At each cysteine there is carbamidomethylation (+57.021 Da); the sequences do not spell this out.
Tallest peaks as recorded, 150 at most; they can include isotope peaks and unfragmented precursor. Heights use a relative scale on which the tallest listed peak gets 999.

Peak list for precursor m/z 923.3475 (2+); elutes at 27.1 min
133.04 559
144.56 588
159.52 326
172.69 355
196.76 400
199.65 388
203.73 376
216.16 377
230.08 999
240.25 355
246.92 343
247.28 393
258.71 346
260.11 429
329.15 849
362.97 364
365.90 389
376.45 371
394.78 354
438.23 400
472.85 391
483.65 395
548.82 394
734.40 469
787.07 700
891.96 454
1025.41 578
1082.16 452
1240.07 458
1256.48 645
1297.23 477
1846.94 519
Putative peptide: NDVCTCAEENCSMQK (0.90)
Chemical formula: C68H112N22O30S4
Monoisotopic mass: 1844.6798 Da
Error: +0.4 ppm
Matched intensity: 24%
Protein: Complement component c3-1 (C3, F8R8R0)
Location: 1492-1506
Order not shown by the fragments: N1-D2, C4-T5, C6-A7, E8-K15
Annotation: y8 = 1025.41, y10 = 1256.48, b2 = 230.08, b3 = 329.15, imm(C(cam)) = 133.04

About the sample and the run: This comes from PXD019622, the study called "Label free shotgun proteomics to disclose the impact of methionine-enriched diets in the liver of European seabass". Biological source: Dicentrarchus labrax. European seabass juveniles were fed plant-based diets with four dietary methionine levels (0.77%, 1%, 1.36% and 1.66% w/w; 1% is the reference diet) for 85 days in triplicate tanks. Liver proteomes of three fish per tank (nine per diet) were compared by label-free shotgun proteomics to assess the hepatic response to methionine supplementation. Experimental condition: material: liver; time: 85 days of feeding. Peptides were produced with trypsin as the protease. MS/MS acquired on Q Exactive.